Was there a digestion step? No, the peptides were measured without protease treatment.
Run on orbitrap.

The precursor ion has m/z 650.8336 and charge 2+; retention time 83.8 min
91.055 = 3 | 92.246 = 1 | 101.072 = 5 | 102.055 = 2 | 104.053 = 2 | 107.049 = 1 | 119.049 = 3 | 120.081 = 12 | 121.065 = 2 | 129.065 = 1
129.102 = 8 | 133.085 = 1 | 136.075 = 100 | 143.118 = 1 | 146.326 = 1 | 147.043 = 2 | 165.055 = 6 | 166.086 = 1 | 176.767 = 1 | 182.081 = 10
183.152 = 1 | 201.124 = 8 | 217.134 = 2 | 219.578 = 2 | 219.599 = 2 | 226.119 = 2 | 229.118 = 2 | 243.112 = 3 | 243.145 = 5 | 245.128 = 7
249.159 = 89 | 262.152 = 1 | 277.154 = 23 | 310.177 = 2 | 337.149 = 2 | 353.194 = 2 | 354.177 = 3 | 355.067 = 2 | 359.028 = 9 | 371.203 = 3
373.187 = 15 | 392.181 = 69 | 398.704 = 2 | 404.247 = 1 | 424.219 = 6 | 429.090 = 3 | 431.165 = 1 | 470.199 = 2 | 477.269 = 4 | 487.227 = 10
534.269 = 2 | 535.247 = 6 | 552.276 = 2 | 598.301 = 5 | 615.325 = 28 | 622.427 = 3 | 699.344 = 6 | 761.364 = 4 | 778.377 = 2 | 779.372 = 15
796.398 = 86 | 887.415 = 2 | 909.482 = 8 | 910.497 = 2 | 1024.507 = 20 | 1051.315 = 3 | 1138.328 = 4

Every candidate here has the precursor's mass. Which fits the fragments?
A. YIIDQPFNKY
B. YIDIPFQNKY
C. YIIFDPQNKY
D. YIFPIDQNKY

B. How many b and y ions match? 7 for A, 11 for B, 6 for C and 6 for D.

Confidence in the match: 0.99
Identified fragments:
| m/z | ion |
|---|---|
| 182.081 | y1 |
| 310.177 | y2 |
| 424.219 | y3 |
| 552.276 | y4 |
| 699.344 | y5 |
| 796.398 | y6 |
| 398.704 | y6^2+ |
| 909.482 | y7 |
| 1024.507 | y8 |
| 277.154 | b2 |
| 392.181 | b3 |
| 534.269 | y4-H2O |
| 535.247 | y4-NH3 |
| 779.372 | y6-NH3 |
| 249.159 | a2 |
| 201.124 | internal-ID-CO |
| 217.134 | internal-PF-CO |
| 229.118 | internal-ID |
| 243.145 | internal-NK |
| 245.128 | internal-PF |
| 371.203 | internal-QNK |
| 373.187 | internal-PFQ |
| 487.227 | internal-PFQN |
| 615.325 | internal-PFQNK |
| 101.072 | immonium Q |
| 120.081 | immonium F |
| 136.075 | immonium Y |